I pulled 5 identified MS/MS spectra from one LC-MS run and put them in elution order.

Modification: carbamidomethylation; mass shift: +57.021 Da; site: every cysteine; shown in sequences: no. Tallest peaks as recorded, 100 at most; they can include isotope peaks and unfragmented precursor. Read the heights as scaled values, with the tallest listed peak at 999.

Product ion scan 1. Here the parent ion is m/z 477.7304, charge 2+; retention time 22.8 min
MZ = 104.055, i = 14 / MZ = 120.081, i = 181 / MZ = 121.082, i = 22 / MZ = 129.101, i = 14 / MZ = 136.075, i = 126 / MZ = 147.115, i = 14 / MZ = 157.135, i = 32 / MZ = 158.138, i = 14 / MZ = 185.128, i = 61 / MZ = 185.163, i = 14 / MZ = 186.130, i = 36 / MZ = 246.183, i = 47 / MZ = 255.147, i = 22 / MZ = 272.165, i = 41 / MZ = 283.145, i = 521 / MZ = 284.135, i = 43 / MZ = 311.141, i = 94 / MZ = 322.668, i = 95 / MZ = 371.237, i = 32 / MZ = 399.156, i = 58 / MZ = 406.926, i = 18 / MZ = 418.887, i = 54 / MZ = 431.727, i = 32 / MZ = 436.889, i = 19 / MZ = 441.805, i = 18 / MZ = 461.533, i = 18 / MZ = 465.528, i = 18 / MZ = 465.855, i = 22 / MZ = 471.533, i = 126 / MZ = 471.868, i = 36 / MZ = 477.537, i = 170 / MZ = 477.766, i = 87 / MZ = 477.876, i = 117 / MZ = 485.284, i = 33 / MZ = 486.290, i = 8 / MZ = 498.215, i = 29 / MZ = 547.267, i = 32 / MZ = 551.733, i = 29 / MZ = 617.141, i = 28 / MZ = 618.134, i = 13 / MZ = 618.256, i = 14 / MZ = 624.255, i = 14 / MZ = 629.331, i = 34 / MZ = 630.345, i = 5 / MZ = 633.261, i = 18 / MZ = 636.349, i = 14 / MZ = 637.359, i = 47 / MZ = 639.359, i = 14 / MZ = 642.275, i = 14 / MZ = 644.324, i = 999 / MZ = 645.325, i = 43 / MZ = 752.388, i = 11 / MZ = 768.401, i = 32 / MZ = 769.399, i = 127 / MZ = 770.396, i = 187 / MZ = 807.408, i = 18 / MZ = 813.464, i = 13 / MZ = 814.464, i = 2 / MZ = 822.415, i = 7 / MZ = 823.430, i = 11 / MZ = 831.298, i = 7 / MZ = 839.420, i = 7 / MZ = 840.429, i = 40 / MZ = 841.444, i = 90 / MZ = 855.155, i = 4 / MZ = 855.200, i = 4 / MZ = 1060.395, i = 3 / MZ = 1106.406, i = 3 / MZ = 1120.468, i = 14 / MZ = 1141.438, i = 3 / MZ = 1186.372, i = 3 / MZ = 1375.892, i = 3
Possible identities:
#1 FYPADDVK (confidence 0.90)
Formula: C45H63N9O14
Monoisotopic mass: 953.4494 Da
Share of listed intensity explained: 54%
Neutral mass: 953.446 Da
What each peak is: y6 644.324, a2 283.145, imm F 120.081, imm Y 136.075, y6++ 322.668, b2 311.141, internal PADD 399.156, y2 246.183, y6 M+1 645.325, y5 547.267, imm F M+1 121.082, y7 807.408, y1 147.115

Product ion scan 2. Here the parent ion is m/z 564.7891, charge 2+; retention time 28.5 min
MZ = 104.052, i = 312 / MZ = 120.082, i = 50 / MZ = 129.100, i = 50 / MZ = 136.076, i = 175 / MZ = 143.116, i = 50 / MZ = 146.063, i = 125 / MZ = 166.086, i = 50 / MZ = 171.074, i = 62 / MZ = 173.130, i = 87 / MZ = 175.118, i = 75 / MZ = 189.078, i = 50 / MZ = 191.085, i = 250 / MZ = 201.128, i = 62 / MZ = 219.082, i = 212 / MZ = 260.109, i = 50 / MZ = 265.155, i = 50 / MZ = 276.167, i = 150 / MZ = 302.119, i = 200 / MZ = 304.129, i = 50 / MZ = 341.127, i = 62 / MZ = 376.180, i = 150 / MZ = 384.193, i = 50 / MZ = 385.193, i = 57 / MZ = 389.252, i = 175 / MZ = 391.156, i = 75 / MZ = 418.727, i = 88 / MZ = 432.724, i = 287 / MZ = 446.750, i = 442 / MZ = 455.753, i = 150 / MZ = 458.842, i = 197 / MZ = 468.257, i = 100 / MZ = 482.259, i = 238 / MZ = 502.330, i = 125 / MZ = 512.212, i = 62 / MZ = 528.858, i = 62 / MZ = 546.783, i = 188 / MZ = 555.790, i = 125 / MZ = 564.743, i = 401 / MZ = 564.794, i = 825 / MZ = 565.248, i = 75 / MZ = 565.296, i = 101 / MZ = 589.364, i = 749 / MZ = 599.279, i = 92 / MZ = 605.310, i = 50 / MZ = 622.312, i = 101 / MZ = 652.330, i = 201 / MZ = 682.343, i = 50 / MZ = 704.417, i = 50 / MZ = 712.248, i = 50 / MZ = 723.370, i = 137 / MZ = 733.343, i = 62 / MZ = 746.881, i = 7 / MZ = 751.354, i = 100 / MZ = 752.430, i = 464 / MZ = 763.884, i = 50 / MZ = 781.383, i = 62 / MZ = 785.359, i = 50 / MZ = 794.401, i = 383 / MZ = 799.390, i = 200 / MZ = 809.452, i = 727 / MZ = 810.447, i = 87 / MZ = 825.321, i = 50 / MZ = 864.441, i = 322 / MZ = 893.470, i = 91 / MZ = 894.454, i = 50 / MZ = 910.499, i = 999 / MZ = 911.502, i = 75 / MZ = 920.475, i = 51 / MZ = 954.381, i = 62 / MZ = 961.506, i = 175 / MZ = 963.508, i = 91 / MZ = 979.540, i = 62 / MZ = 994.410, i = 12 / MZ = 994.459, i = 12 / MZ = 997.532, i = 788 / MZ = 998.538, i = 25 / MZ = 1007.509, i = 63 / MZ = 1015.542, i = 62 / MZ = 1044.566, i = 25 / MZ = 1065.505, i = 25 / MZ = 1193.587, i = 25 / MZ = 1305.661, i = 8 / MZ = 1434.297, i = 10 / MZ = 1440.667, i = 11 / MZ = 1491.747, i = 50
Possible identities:
#1 MSTGYSILTR (confidence 0.99)
Formula: C48H81N13O16S
Monoisotopic mass: 1127.5645 Da
Share of listed intensity explained: 49%
Neutral mass: 1127.564 Da
What each peak is: y8 910.499, y9 997.532, y5 589.364, y7 809.452, y6 752.430, y8-H2O++ 446.750, imm M 104.052, a2 191.085, b2 219.082, b3-H2O 302.119, imm Y 136.076, y3 389.252, y2 276.167, y8++ 455.753, precursor-H2O++ 555.790, y4 502.330, y8-NH3 893.470, y1 175.118, y8 M+1 911.502, y9 M+1 998.538

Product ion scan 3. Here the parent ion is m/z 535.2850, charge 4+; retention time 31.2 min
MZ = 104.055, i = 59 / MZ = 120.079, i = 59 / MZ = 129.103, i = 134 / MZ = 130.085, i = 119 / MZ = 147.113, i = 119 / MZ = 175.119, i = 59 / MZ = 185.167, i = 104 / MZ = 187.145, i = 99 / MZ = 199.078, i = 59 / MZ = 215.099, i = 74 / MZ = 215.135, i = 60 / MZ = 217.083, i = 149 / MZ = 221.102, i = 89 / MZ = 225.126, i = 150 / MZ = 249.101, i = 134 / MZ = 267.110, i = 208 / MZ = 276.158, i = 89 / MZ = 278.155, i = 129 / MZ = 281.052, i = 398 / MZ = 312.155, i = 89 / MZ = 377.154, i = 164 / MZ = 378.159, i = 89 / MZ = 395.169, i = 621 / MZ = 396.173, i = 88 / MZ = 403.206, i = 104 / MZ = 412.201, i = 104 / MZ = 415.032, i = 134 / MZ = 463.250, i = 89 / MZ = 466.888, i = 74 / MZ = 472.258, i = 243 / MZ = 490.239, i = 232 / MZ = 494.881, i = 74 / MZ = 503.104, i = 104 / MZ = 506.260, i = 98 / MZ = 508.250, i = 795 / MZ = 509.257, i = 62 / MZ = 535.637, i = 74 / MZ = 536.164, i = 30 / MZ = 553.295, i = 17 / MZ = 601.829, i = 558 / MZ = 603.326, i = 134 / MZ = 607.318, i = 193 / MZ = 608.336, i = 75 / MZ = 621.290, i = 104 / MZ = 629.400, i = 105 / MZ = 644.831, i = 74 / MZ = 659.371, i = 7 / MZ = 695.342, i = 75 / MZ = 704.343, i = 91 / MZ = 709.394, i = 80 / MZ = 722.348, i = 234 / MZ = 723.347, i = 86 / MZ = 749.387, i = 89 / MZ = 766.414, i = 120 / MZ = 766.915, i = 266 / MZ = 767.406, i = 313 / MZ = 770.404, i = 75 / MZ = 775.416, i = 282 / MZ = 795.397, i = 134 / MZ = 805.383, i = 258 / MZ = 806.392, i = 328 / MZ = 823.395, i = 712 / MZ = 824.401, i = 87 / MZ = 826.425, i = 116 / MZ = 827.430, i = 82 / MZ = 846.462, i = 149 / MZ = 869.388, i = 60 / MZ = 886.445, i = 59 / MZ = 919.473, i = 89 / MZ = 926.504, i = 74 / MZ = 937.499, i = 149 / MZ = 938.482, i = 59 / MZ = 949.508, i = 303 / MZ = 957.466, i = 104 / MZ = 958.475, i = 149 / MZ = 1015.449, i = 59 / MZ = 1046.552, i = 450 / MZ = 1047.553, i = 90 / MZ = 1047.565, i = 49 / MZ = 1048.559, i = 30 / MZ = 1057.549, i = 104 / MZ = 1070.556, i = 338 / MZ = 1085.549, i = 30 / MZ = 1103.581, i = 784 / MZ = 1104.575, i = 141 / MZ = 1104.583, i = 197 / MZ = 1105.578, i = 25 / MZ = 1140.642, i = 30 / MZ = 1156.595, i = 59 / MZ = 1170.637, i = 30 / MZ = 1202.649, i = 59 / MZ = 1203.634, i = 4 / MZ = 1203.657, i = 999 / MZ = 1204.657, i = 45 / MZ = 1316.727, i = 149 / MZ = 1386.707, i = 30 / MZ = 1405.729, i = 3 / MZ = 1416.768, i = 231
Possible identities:
#1 EHQIVDTLVGPSLKDEVMK (confidence 0.99)
Formula: C93H156N24O31S
Monoisotopic mass: 2137.1089 Da
Share of listed intensity explained: 54%
Neutral mass: 2137.111 Da
What each peak is: b4 508.250, y10 1103.581, b7 823.395, b3 395.169, y11++ 601.829, y9 1046.552, y8 949.508, b7-H2O 805.383, b6 722.348, b4-H2O 490.239, y13 1416.768, b2 267.110, y10 M+1 1104.583, b5 607.318, b3-H2O 377.154, internal DT 217.083, y10 M+1 1104.575, y1-H2O 129.103, b2-H2O 249.101, a7 795.397, y2 278.155, y14++ 766.414, y1-NH3 130.085, y1 147.113, y5 621.290, b7++ 412.201, y4 506.260, b6-H2O 704.343, y9 M+1 1047.553, b3-H2O M+1 378.159, y6 749.387, b3 M+1 396.173, b7 M+1 824.401, b6 M+1 723.347, b4 M+1 509.257, imm M 104.055, y11 1202.649, y9 M+2 1048.559, y10-H2O 1085.549, y10 M+2 1105.578

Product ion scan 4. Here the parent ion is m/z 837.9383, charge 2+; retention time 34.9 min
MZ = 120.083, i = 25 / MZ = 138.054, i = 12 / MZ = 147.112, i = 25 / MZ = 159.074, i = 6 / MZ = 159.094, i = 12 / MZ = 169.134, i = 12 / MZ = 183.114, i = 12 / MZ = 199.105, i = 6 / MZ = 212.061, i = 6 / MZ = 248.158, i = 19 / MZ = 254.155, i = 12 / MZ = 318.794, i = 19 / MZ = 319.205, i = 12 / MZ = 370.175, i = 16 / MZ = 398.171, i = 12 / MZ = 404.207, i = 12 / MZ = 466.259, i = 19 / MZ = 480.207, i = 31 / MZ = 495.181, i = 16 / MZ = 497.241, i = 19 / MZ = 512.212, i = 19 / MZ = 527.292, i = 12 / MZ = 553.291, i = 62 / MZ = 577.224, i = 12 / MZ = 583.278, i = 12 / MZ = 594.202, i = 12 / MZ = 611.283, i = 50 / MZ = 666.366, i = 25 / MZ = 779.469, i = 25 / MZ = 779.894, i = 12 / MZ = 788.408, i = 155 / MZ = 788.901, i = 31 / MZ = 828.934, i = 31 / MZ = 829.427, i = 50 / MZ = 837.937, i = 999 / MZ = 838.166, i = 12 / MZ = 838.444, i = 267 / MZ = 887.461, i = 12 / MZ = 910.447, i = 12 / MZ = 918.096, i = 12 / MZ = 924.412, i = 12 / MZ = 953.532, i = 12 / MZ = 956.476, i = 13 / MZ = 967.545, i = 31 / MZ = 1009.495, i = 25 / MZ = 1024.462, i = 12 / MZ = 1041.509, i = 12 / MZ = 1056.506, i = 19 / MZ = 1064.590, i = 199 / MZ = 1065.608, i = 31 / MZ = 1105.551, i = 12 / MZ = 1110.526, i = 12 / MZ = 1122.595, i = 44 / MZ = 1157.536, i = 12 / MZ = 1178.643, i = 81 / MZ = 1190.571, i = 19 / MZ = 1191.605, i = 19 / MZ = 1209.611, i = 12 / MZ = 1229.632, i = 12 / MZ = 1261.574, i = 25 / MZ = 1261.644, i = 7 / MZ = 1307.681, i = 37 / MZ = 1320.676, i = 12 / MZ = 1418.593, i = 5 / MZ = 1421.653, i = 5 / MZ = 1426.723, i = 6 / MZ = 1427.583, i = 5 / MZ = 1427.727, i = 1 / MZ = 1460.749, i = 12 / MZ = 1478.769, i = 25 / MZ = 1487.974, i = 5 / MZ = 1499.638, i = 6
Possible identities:
#1 VPGNENPSTLISFATK (confidence 0.99)
Formula: C74H119N19O25
Monoisotopic mass: 1673.8625 Da
Share of listed intensity explained: 81%
From protein: Clathrin heavy chain (CEY00_Acc01562, A0A2R6RWQ9)
Neutral mass: 1673.862 Da
What each peak is: precursor++ 837.937, precursor++ M+1 838.444, y10 1064.590, y15++ 788.408, y11 1178.643, y5 553.291, b6 611.283, precursor-NH3++ 829.427, b11 1122.595, y12 1307.681, precursor-H2O++ 828.934, y9 967.545, b5-NH3 480.207, imm F 120.083, y1 147.112, y7 779.469, b10 1009.495, y14 1478.769, b12-H2O 1191.605, y2 248.158, y4 466.259, b5 497.241, internal PGNEN 512.212, a2 169.134, y15-NH3++ 779.894, b11-NH3 1105.551, b12 1209.611, y14-H2O 1460.749

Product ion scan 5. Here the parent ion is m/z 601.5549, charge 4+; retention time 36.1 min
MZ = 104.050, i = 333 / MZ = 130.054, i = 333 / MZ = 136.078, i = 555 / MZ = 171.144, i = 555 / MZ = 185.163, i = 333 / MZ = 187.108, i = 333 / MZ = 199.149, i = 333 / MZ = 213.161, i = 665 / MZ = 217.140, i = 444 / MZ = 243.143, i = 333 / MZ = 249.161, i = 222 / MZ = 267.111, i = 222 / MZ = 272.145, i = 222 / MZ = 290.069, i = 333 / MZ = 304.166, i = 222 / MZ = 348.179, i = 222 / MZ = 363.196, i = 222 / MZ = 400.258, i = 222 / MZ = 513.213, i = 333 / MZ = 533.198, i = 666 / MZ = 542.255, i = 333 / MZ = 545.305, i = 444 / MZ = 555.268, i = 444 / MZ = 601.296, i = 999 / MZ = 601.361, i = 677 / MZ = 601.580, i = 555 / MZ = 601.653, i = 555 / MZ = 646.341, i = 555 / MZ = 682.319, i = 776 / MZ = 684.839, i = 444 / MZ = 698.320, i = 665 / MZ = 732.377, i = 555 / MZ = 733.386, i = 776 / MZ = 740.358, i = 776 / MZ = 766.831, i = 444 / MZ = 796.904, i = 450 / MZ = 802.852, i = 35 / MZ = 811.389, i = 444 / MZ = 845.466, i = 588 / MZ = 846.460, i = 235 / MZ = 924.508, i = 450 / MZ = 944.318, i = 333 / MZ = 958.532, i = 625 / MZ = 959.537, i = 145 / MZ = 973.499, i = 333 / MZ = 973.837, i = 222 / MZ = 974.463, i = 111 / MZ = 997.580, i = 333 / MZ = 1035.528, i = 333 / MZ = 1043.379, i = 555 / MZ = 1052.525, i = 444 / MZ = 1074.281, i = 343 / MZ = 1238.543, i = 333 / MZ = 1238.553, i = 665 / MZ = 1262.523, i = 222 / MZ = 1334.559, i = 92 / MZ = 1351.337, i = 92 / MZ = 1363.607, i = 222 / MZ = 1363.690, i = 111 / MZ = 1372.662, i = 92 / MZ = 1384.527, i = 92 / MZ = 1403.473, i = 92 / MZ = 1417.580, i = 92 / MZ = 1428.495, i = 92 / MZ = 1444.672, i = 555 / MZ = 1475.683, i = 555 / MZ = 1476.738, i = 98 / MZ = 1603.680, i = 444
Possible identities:
#1 VKDGQHLSEDELQLLCEYVK (confidence 0.90)
Formula: C104H167N27O36S
Monoisotopic mass: 2402.1788 Da
Share of listed intensity explained: 18%
Neutral mass: 2402.190 Da
What each peak is: b13++ 740.358, y5 698.320, b11 1238.553, imm Y 136.078, b14++ 796.904, b10++ 555.268, y6 811.389, y8 1052.525, y8-NH3 1035.528

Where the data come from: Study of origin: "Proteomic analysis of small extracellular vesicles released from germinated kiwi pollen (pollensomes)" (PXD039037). The sample originates from Actinidia chinensis. Sample conditions: material: extracellular vesicles from pollen; treatment: germinated pollen; medium: germination medium (10% sucrose, boric acid, calcium nitrate). Proteolysis: trypsin. The mass spectrometer was TripleTOF 6600.